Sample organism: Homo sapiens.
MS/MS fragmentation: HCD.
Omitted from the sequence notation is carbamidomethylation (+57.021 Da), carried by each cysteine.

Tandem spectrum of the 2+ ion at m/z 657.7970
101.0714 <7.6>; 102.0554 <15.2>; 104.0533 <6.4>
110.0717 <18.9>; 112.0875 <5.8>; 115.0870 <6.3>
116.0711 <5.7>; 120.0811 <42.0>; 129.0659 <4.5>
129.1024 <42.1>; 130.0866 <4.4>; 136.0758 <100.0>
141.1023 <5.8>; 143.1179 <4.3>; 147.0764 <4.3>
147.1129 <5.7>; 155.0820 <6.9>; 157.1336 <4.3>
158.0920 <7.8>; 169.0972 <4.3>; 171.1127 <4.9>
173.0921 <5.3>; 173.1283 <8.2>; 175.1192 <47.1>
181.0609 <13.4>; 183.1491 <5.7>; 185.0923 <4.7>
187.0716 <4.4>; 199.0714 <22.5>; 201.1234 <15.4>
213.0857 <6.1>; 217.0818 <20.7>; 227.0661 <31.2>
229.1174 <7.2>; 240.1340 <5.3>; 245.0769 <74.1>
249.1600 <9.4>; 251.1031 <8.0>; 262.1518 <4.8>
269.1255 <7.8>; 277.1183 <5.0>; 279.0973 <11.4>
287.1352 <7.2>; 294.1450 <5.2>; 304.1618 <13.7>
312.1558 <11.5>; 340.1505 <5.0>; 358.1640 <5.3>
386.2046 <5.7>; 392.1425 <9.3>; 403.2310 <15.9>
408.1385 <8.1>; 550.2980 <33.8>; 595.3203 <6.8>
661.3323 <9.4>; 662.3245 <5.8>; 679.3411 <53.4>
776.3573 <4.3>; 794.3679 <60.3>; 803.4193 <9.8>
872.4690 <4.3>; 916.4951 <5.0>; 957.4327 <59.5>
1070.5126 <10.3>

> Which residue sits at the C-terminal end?
R (arginine).

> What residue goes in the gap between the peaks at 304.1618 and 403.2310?
A residue mass of 99.0684, that of valine (V), matches the observed gap of 99.0692.

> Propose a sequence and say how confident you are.
EDIYDEFVER
Certainty: 99%

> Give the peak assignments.
102.06 (a1), 112.09 (imm(R-NH3)), 120.08 (imm(F)), 136.08 (imm(Y)), 158.09 (y1-NH3), 175.12 (y1), 201.12 (internal DI-CO), 217.08 (a2), 227.07 (b2-H2O), 229.12 (internal DI), 245.08 (b2), 251.10 (internal YD-CO), 277.12 (internal EF), 279.10 (internal YD), 287.14 (y2-NH3), 304.16 (y2), 340.15 (b3-H2O), 358.16 (b3), 386.20 (y3-NH3), 392.14 (internal DEF), 403.23 (y3), 408.14 (internal YDE), 550.30 (y4), 661.33 (y5-H2O), 679.34 (y5), 776.36 (y6-H2O), 794.37 (y6), 957.43 (y7), 1070.51 (y8)

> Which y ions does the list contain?
y1, y2, y3, y4, y5, y6, y7 and y8.

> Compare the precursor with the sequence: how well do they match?
The expected m/z is 657.7961, making the error +1.4 ppm.

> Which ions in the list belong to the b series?
b2 and b3.